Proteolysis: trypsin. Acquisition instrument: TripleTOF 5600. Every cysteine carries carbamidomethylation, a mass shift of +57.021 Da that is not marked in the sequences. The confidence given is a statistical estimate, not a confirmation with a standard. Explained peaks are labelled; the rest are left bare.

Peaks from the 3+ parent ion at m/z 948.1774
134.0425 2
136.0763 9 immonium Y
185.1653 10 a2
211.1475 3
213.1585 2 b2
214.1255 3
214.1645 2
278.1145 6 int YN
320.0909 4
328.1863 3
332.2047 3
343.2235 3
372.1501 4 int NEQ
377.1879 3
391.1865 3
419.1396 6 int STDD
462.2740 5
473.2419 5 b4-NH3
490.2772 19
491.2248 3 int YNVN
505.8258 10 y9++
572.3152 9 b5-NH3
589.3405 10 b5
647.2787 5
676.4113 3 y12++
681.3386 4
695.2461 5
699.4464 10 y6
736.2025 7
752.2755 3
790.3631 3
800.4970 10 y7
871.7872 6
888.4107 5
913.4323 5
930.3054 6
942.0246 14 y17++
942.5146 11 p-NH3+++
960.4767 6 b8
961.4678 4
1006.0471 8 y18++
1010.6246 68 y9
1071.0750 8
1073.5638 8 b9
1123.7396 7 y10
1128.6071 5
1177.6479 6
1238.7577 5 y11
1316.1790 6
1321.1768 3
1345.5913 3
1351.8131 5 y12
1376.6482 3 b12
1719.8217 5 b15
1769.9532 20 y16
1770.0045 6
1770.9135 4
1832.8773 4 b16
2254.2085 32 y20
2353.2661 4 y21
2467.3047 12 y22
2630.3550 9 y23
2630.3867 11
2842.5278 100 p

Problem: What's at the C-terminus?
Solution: It is lysine (K).

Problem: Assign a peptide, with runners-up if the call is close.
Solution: VLYNVNEQISTDDIDIPLTTVRPVK
ID confidence: 99%